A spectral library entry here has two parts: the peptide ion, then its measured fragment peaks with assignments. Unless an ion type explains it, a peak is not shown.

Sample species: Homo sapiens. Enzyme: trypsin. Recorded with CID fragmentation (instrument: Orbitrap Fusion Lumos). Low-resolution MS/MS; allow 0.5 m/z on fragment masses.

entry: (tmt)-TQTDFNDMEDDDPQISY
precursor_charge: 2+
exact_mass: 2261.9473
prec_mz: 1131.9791
mz           I            Ion
======================================
607.34       257          y5
675.36       71           b4
722.31       61           y6
822.46       107          b5
936.46       126          b6
952.38       169          y8
1051.53      138          b7
1081.46      121          y9
1182.57      258          b8
1311.59      482          b9
1312.62      62           b9 isotope
1426.63      101          b10
1541.65      224          b11
1638.69      69           b12-H2O
1656.66      999          b12
1657.72      183          b12 isotope
1881.74      90           b14
Conf.: 99%

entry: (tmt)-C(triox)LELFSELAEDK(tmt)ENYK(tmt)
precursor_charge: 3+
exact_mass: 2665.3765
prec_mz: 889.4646
mz           I            Ion
======================================
376.26       120          y1
381.18       114          b1
494.33       102          b2
539.38       66           y2
570.74       117          y5++
623.31       379          b3
624.32       149          b3 isotope
628.02       140          y6++
653.40       69           y3
692.70       215          y7++
718.51       53           b4-H2O
728.04       327          y8++
736.40       484          b4
737.42       159          b4 isotope
782.51       70           y4
784.68       322          y9++
849.26       176          y10++
957.19       190          y12-H2O++
966.31       999          y12++
1022.71      476          y13++
1086.96      116          y14++
1136.99      67           b15-H2O++
1144.09      129          y15++
1146.49      200          b15++
Conf.: 90%

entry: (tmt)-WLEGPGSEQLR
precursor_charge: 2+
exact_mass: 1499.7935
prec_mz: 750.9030
mz           I            Ion
======================================
388.26       68           a1
416.31       494          b1 or y3
529.39       208          b2
630.41       99           a3
658.36       999          b3
715.48       336          b4
742.11       364          precursor-H2O++
768.51       71           y7-H2O
786.40       173          y7
841.54       83           a6
843.50       997          y8
954.52       67           y9-H2O
956.42       122          b7
972.55       299          y9
1085.58      830          y10
1213.66      179          b9
1326.70      150          b10
Conf.: 99%

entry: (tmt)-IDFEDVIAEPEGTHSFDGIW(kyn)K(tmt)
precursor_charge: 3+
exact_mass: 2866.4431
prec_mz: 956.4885
mz           I            Ion
======================================
376.29       79           y1
458.27       92           b2
549.36       68           y2-NH3
566.33       208          y2
567.28       91           y2 isotope
611.98       117          y8++
690.96       117          y10++
734.43       54           b4
736.52       622          y4
737.47       182          y4 isotope
795.10       177          y12-H2O++
804.13       999          y12++
849.42       452          b5
850.44       233          b5 isotope
851.49       231          y5
852.51       96           y5 isotope
868.68       74           y13++
883.16       153          b14-H2O++
892.22       208          b14++
904.19       164          y14++
935.77       346          b15++
948.48       170          b6
998.59       245          y6
999.66       162          y6 isotope
1009.10      53           b16++
1010.26      193          y16++
1061.57      266          b7
1062.61      165          b7 isotope
1066.79      679          b17++
1085.64      371          y7
1086.60      220          y7 isotope
1095.26      86           b18++
1132.61      242          b8
1133.53      109          b8 isotope
1151.78      191          b19++
1205.78      148          y19++
1222.65      136          y8
1223.62      94           y8 isotope
1246.93      102          b20++
1261.66      807          b9
1262.70      491          b9 isotope
1487.79      80           b11
1488.76      60           b11 isotope
1606.80      125          y12
1607.73      105          y12 isotope
Conf.: 90%